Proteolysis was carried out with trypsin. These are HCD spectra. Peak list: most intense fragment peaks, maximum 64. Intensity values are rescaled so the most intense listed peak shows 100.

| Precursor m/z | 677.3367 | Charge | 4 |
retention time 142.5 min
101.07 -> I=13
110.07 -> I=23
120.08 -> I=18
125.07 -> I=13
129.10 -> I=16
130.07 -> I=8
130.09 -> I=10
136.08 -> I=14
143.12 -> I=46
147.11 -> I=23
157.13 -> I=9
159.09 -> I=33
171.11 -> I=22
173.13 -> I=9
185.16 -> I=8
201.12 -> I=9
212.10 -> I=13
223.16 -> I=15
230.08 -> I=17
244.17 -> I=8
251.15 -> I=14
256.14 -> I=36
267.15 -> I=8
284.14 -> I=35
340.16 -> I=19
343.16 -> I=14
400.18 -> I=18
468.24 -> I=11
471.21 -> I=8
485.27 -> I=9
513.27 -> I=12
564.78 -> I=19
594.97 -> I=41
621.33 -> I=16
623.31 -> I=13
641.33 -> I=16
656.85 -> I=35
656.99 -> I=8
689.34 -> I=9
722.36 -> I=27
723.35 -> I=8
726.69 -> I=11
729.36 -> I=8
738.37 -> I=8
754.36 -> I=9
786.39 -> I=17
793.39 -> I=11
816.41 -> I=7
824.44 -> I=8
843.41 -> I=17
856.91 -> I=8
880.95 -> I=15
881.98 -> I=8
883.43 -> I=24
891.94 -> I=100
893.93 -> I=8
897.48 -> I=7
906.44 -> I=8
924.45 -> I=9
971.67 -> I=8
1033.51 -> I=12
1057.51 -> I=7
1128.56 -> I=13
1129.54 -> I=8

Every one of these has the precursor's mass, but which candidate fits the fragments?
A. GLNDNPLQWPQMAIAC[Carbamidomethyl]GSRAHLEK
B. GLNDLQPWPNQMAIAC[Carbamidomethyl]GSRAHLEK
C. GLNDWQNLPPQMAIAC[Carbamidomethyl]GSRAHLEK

The answer is B.

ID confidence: 99%
Fragment annotation: 101.07 imm Q, 110.07 imm H, 129.10 y1-18, 130.09 y1-17, 143.12 a2, 147.11 y1, 159.09 imm W, 171.11 b2, 212.10 int. PN, 223.16 int. HL-28, 230.08 int. ND, 251.15 int. HL, 256.14 int. PW-28, 267.15 b3-18, 284.14 int. PW, 340.16 int. PNQ, 343.16 int. LND, 400.18 b4, 513.27 b5, 564.78 y10^2, 594.97 y16^3, 621.33 y11^2, 623.31 b6-18, 641.33 b6, 656.85 y12^2, 656.99 y17^3, 689.34 y18^3, 722.36 y13^2, 738.37 b7, 786.39 y14^2, 843.41 y15^2, 883.43 y16-17^2, 891.94 y16^2, 897.48 y8, 906.44 b8-18, 924.45 b8, 1033.51 y18^2, 1057.51 y9, 1128.56 y10